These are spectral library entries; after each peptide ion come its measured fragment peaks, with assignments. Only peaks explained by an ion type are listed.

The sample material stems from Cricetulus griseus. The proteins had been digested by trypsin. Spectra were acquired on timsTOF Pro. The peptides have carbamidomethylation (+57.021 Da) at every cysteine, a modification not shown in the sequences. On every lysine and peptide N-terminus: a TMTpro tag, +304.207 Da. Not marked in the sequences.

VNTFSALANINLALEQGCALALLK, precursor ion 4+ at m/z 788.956
> (120.0820,100) immonium F
> (186.0880,8) internal AN
> (413.2130,4) internal ANIN
> (416.1940,5) internal CALA
> (451.3170,28) y1
> (564.4020,41) y2
> (601.3640,5) b3-H2O
> (619.3700,30) b3
> (677.4900,28) y3
> (748.5200,38) y4
> (766.4320,12) b4
> (835.4560,33) b5-H2O
> (853.4660,31) b5
> (861.6130,13) y5
> (906.5110,45) b6-H2O
> (924.5130,46) b6
> (932.6440,7) y6
> (1037.5940,50) b7
> (1108.6340,19) b8
> (1545.8600,15) b12-NH3
> (1562.8940,21) b12
> (1615.8920,5) b13-H2O
Assignment confidence: 99%

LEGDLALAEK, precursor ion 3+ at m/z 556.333
> (305.2140,3) tag ion
> (390.3050,2) a1
> (418.2980,12) b1
> (451.3180,10) y1
> (547.3390,11) b2
> (562.3480,2) y2-H2O
> (580.3610,13) y2
> (604.3610,10) b3
> (651.3960,20) y3
> (701.3710,2) b4-H2O
> (719.3870,100) b4
> (764.4840,4) y4
> (804.4750,9) a5
> (832.4700,25) b5
> (875.5140,4) a6
> (903.5100,15) b6
Assignment confidence: 99%